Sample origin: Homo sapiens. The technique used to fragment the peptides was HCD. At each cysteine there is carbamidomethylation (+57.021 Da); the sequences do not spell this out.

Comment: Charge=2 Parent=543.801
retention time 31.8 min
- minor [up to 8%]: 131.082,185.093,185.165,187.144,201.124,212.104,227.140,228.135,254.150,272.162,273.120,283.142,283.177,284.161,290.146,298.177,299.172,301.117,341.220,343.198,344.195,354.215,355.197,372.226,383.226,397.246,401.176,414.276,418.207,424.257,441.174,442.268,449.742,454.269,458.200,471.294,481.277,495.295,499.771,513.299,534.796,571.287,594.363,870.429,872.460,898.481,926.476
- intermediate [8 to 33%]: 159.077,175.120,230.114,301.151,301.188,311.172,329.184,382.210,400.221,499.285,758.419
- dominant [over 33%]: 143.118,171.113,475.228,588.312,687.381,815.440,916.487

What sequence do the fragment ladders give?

Given a precursor m/z of 543.801 and a charge of 2+, the neutral mass equals 1085.587 Da.

The y ions, taken from the C-terminus, build up from water plus a proton (19.018):
y1 175.120: +156.102 = R
y2 290.146: +115.026 = D
y3 418.207: +128.061 = Q
y4 475.228: +57.021 = G
y5 588.312: +113.084 = L/I
y6 687.381: +99.069 = V
y7 758.419: +71.038 = A
y8 815.440: +57.021 = G
y9 916.487: +101.047 = T
From the final y ion to the whole peptide (MH+): 170.11 = tentatively A + V, or G + L/I, order unknown

From a start of one proton (1.007), the b ions read from the N-terminal end:
b2 171.113: +170.106 = tentatively A + V, or G + L/I, order unknown
b3 272.162: +101.049 = T
b4 329.184: +57.022 = G
b5 400.221: +71.037 = A
b6 499.285: +99.064 = V

Putting the steps together: (170.106 Da)TGAVLGQDR. This is not a full sequence. Read L as L or I.

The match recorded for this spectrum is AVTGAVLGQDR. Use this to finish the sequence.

170.106: AV, 170.106 by calculation
The whole peptide comes to 1085.583 Da, against 1085.587 measured.

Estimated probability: 0.99
Annotated peaks:
m/z 131.082: TG-CO internal
m/z 143.118: a2
m/z 159.077: TG internal
m/z 171.113: b2
m/z 175.120: y1
m/z 201.124: VT internal
m/z 212.104: TGA-H2O internal
m/z 228.135: GAV internal
m/z 230.114: TGA internal
m/z 254.150: b3-H2O
m/z 272.162: b3
m/z 273.120: y2-NH3
m/z 290.146: y2
m/z 299.172: LGQ internal
m/z 301.117: GQD internal
m/z 301.188: a4
m/z 311.172: b4-H2O
m/z 329.184: b4
m/z 341.220: GAVL internal
m/z 344.195: y6++
m/z 372.226: a5
m/z 382.210: b5-H2O
m/z 400.221: b5
m/z 401.176: y3-NH3
m/z 418.207: y3
m/z 449.742: y9-H2O++
m/z 458.200: y4-NH3
m/z 471.294: a6
m/z 475.228: y4
m/z 481.277: b6-H2O
m/z 499.285: b6
m/z 499.771: y10-NH3++
m/z 534.796: precursor-H2O++
m/z 571.287: y5-NH3
m/z 588.312: y5
m/z 594.363: b7-H2O
m/z 687.381: y6
m/z 758.419: y7
m/z 815.440: y8
m/z 898.481: y9-H2O
m/z 916.487: y9